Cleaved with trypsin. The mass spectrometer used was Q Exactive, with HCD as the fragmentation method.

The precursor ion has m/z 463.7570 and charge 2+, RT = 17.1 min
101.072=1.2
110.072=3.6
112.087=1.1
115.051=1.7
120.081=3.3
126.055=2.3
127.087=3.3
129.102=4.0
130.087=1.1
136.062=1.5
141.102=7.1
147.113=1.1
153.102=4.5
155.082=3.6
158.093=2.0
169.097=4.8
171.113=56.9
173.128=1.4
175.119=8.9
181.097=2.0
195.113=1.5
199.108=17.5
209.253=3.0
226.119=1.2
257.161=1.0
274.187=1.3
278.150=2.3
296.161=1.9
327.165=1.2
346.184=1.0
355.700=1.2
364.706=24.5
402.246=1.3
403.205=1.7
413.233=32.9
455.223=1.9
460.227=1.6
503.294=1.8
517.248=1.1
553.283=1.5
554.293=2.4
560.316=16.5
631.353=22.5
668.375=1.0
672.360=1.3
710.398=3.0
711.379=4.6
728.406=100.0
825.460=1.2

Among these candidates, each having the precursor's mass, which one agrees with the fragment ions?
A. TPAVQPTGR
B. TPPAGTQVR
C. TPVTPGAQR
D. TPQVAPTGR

Answer: B

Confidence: 0.99
What each peak is:
| m/z | ion |
|---|---|
| 101.07 | Q immonium |
| 112.09 | R-NH3 immonium |
| 141.10 | internal PA-CO |
| 158.09 | y1-NH3 |
| 169.10 | internal PA |
| 171.11 | a2 |
| 175.12 | y1 |
| 181.10 | b2-H2O |
| 195.11 | internal PP |
| 199.11 | b2 |
| 226.12 | internal PAG |
| 257.16 | y2-NH3 |
| 274.19 | y2 |
| 278.15 | b3-H2O |
| 296.16 | b3 |
| 327.17 | internal PAGT |
| 355.70 | y7-H2O^2+ |
| 364.71 | y7^2+ |
| 402.25 | y3 |
| 413.23 | y8^2+ |
| 455.22 | internal PAGTQ |
| 503.29 | y4 |
| 554.29 | internal PAGTQV |
| 560.32 | y5 |
| 631.35 | y6 |
| 710.40 | y7-H2O |
| 711.38 | y7-NH3 |
| 728.41 | y7 |
| 825.46 | y8 |